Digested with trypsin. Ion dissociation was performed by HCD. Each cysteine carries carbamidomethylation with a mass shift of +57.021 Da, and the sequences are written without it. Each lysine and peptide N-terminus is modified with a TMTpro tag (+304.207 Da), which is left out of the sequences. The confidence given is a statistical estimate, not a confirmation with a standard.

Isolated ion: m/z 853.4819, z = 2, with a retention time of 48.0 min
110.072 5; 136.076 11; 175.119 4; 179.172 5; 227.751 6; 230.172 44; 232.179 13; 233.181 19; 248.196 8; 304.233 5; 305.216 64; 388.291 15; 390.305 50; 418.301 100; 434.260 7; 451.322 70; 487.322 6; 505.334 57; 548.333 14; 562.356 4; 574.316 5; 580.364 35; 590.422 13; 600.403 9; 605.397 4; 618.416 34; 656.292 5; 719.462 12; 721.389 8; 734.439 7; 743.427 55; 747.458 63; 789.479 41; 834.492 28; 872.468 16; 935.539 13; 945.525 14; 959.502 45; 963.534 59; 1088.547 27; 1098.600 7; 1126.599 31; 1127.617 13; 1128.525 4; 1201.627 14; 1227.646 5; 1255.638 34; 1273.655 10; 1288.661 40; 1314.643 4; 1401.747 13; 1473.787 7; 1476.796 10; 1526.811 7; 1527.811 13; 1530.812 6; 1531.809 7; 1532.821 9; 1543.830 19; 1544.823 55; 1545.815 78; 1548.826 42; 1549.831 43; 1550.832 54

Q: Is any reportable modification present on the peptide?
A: No, there is none to report.

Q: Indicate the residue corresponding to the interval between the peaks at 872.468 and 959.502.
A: The gap amounts to 87.034; the matching residue is serine (S) at residue mass 87.032.

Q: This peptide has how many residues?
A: A total of 9 residues.

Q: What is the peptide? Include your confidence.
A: ISLESEYEK
How sure: firm

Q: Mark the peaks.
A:
ion	m/z
y(1)	451.322
y(2)	580.364
y(3)	743.427
y(4)	872.468
y(5)	959.502
y(6)	1088.547
y(7)	1201.627
y(8)	1288.661
b(1)	418.301
b(2)	505.334
b(3)	618.416
b(4)	747.458
b(5)	834.492
b(6)	963.534
b(7)	1126.599
b(8)	1255.638
y(2)-H2O	562.356
b(2)-H2O	487.322
b(3)-H2O	600.403
b(6)-H2O	945.525
a(1)	390.305
a(3)	590.422
a(4)	719.462
a(6)	935.539
a(7)	1098.600
a(8)	1227.646
Imm-Y	136.076
cleaved tag	305.216

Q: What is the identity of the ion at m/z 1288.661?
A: The identity of the m/z 1288.661 peak is y(8): the last 8 residues (SLESEYEK), charge 1+.

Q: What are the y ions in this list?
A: y1, y2, y3, y4, y5, y6, y7 and y8.